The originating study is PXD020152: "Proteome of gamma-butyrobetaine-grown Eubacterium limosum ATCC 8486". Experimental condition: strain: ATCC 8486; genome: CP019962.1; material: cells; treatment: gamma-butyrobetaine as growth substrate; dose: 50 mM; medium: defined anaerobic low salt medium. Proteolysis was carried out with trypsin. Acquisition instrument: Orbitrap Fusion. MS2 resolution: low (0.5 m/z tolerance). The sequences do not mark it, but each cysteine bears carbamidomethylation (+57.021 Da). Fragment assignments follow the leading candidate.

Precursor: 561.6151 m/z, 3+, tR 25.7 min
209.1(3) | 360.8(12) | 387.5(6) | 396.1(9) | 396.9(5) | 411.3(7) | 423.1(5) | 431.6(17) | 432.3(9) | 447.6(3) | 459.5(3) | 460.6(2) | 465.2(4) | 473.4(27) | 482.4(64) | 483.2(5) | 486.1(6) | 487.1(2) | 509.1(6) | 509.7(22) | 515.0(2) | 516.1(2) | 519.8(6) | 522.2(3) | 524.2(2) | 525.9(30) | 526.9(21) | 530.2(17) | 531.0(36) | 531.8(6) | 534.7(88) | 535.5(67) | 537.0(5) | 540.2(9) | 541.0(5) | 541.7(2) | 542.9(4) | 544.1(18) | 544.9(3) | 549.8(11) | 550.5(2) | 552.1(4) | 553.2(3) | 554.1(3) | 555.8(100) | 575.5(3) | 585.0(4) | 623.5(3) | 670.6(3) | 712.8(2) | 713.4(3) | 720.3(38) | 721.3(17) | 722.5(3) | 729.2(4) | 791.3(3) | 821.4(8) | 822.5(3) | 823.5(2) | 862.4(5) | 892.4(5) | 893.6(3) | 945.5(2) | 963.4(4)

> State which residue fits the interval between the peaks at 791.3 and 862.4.
Difference 71.1, in line with alanine (A) (residue mass 71.0).

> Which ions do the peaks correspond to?
y4: 524.2
y7 +TPV: 821.4
y7^2+: 411.3
y8 +A: 892.4
y10^2+ +WA: 575.5
b2 +AH: 209.1
b7: 791.3
b7^2+: 396.1
b8 +A: 862.4
b8^2+: 431.6
b10^2+ +TP: 531.0
b6^2+ or y6^2+: 360.8
b9-H2O^2+ or y9-H2O^2+: 473.4
y9^2+ or b9^2+: 482.4
y6 or b6: 720.3
precursor-H2O^3+: 555.8
y7 iso1: 822.5
y8 iso1: 893.6

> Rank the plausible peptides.
AHHTSWAATPVFTEK
Posterior probability: 99%